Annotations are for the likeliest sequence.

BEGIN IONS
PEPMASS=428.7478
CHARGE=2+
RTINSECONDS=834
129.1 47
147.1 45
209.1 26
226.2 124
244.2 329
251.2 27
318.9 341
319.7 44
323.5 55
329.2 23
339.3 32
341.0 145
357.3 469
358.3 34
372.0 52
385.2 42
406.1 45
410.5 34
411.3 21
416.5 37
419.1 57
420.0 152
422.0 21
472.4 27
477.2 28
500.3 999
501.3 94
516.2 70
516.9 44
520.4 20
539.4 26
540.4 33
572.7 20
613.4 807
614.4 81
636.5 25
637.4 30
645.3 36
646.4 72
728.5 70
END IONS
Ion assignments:
  147.1 y1
  244.2 y2
  472.4 y4
  385.2 b3
  500.3 b4
  613.4 b5
  226.2 y2-H2O
  339.3 y3-H2O
  357.3 y3 or a3
  420.0 prec-H2O^2
  501.3 b4 M+1
  614.4 b5 M+1
Top hit: RVEDIPK
Probability: 99%
Other possibilities: -
Mods: none; Formula: C37H65N11O12; Matched intensity: 68%; Backbone bonds with an ion: 4 of 6; Protein match: Acetolactate synthase (ilvB, A0A0H3K9N7); Protein positions: 164-170; Observed mass: 855.481 Da; Order not shown by the fragments: R1-E3

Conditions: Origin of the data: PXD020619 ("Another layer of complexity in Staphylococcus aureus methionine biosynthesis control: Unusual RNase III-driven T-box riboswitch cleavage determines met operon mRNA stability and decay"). Species sampled: Staphylococcus aureus subsp. aureus str. Newman. The protein sample was treated with trypsin for digestion. The spectra were recorded with CID fragmentation. Fragment tolerance: 0.5 m/z.